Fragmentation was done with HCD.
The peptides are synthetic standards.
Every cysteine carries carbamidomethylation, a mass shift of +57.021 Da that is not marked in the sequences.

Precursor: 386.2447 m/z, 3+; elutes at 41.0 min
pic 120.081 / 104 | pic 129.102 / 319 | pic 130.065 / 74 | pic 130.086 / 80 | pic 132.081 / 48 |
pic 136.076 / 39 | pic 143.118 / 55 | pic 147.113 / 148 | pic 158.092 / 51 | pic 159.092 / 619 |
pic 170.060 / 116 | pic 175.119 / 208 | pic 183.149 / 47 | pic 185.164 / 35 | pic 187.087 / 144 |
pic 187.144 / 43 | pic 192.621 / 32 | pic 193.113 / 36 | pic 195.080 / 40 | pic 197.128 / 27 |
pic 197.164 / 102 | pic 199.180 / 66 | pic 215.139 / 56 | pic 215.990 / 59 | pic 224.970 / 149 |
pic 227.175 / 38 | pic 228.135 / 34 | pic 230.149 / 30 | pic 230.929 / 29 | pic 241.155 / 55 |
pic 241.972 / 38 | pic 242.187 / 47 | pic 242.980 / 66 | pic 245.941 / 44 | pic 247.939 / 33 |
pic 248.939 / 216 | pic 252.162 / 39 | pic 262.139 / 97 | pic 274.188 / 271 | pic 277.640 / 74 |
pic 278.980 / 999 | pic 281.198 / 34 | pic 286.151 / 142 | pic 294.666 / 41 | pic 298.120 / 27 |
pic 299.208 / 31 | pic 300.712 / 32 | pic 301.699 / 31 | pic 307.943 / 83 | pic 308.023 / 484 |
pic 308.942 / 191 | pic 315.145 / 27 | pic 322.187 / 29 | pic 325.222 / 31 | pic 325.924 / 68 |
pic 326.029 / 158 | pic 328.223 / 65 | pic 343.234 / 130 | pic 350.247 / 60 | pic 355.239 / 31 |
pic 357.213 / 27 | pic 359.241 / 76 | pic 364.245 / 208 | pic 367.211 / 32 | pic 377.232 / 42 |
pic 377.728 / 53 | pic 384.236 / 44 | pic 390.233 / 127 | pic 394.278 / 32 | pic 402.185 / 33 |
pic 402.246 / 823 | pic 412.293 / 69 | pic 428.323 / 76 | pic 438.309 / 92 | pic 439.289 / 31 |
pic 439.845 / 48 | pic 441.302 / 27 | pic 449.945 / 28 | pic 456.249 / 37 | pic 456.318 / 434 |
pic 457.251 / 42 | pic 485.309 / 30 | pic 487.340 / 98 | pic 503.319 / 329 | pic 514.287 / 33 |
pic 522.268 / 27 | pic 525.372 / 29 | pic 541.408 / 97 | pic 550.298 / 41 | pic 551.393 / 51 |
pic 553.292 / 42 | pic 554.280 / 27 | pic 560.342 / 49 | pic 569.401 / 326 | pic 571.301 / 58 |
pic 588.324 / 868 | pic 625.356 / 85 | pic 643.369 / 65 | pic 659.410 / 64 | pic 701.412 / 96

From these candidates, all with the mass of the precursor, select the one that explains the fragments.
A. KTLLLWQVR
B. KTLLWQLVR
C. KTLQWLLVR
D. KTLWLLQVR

Answer: A
The b and y ions that match come to 10 for A, 6 for B, 4 for C and 5 for D.

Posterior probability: 99%
Peak annotations: 158.092 y1-NH3; 159.092 imm. W; 175.119 y1; 193.113 y3-NH3²⁺; 230.149 b2; 274.188 y2; 286.151 y4-NH3²⁺; 294.666 y4²⁺; 325.222 b3-H2O; 328.223 internal TLL; 343.234 b3; 384.236 y3-H2O; 402.246 y3; 428.323 a4; 438.309 b4-H2O; 439.289 b4-NH3; 456.318 b4; 541.408 a5; 551.393 b5-H2O; 569.401 b5; 571.301 y4-NH3; 588.324 y4; 701.412 y5